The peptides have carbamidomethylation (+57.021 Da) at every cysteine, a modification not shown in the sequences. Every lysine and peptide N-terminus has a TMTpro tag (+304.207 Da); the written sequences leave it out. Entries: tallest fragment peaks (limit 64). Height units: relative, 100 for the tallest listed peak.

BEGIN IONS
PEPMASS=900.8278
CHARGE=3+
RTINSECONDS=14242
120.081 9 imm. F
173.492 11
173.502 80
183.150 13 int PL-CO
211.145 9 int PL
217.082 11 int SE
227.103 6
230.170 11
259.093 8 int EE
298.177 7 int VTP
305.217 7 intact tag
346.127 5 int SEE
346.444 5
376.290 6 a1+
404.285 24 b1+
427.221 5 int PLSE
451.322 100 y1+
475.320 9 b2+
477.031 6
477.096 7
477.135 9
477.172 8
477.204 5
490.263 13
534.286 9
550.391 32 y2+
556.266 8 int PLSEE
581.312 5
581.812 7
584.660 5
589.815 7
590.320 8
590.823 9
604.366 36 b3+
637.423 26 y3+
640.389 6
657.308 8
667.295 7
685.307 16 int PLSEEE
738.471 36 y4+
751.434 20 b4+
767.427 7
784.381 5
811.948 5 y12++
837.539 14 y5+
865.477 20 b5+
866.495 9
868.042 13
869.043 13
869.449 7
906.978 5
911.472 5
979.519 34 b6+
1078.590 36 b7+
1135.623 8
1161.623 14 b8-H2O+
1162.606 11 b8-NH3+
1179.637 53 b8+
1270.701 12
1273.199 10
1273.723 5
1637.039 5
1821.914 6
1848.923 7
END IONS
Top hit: VAEFNNVTPLSEEEVTSVK (confidence 99%)
Error: +3.7 ppm; Explained intensity: 62%; From protein: Microtubule-associated protein 4 (Map4, P27546); Position in protein: 496-514; Species: Mus musculus; Stretches of unproven order: P9-E14

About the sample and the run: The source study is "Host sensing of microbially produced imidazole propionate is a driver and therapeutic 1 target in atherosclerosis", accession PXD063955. Taxon: Mus musculus. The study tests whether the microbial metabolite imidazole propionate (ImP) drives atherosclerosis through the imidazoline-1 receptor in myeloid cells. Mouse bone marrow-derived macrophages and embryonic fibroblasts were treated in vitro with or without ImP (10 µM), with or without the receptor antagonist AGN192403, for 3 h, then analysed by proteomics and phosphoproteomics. Enzyme: trypsin. Spectra were acquired by HCD fragmentation; the instrument was Orbitrap Fusion.